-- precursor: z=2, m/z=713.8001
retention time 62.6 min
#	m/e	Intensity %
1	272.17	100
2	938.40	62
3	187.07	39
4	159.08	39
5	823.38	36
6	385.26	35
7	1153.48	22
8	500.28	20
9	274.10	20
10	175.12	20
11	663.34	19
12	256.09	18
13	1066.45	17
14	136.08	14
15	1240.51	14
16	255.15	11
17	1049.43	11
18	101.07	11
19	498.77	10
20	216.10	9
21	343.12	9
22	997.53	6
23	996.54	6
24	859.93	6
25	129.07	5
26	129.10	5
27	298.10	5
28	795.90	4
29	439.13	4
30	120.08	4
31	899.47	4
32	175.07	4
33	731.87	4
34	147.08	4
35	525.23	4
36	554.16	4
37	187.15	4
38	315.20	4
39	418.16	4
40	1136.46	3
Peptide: DASSQDC[Carbamidomethyl]YDIPR - confident, 99%
Elemental formula: C57H87N17O24S
Mass error: +1.8 ppm
Backbone bonds with an ion: 10 of 11
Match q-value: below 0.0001
Protein's organism: Mus musculus
Residues whose order the peaks leave open: D1-A2
Ions assigned: 272.17 [y2] | 938.40 [y7] | 187.07 [b2] | 159.08 [a2] | 823.38 [y6] | 385.26 [y3] | 1153.48 [y9] | 500.28 [y4] | 274.10 [b3] | 175.12 [y1] | 663.34 [y5] | 256.09 [b3-H2O] | 1066.45 [y8] | 136.08 [immonium Y] | 1240.51 [y10] | 255.15 [y2-NH3] | 1049.43 [y8-NH3] | 101.07 [immonium Q] | 216.10 [int. SQ] | 343.12 [b4-H2O] | 439.13 [int. DC[Carbamidomethyl]Y] | 175.07 [int. SS] | 147.08 [int. SS-CO] | 418.16 [int. SSQD] | 1136.46 [y9-NH3]

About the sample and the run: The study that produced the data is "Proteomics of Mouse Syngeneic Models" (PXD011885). The sample derives from Mus musculus. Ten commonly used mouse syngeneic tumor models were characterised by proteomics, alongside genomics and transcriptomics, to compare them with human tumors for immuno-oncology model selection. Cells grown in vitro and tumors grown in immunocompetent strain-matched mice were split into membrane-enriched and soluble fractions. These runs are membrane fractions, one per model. Conditions of this sample: strain: LLCsr; tumor type: lung cancer; extract: membrane-enriched fraction. Digestion protease: trypsin. The instrument in this experiment was Q Exactive; ions were fragmented by HCD.